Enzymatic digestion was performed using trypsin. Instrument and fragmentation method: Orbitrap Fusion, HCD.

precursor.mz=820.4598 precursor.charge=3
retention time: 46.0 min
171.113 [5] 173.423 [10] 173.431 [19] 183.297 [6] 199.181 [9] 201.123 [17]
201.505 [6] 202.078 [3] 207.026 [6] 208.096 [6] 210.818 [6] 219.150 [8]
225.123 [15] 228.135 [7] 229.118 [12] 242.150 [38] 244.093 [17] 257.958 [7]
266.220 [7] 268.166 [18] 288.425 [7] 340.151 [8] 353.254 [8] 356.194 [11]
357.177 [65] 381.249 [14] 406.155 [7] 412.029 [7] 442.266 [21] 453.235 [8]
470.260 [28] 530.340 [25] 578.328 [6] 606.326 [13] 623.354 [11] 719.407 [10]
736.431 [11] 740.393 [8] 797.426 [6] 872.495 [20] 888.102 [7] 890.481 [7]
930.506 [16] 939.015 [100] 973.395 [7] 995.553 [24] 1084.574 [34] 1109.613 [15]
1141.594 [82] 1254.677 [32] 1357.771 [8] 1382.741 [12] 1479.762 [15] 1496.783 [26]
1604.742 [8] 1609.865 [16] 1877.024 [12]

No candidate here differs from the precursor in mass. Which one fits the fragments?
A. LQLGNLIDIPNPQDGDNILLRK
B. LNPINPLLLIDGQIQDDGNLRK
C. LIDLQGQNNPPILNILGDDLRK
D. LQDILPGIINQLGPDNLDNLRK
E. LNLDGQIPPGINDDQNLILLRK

The answer is D.

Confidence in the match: 99%
Peak assignments: 171.113 -> internal GI, 201.123 -> internal DI-CO, 225.123 -> b2-NH3, 228.135 -> internal IN, 229.118 -> internal DI, 242.150 -> b2, 244.093 -> internal QD, 268.166 -> internal LPG, 340.151 -> b3-NH3, 356.194 -> internal INQ, 357.177 -> b3, 381.249 -> internal ILPG, 442.266 -> a4, 453.235 -> b4-NH3, 470.260 -> b4, 530.340 -> y4, 623.354 -> internal PGIINQ, 719.407 -> b7-H2O, 872.495 -> y7, 890.481 -> y16++, 930.506 -> y17-NH3++, 939.015 -> y17++, 995.553 -> y18++, 1084.574 -> y9, 1109.613 -> y20++, 1141.594 -> y10, 1254.677 -> y11, 1357.771 -> b13-H2O, 1382.741 -> y12, 1479.762 -> y13-NH3, 1496.783 -> y13, 1609.865 -> y14, 1877.024 -> y17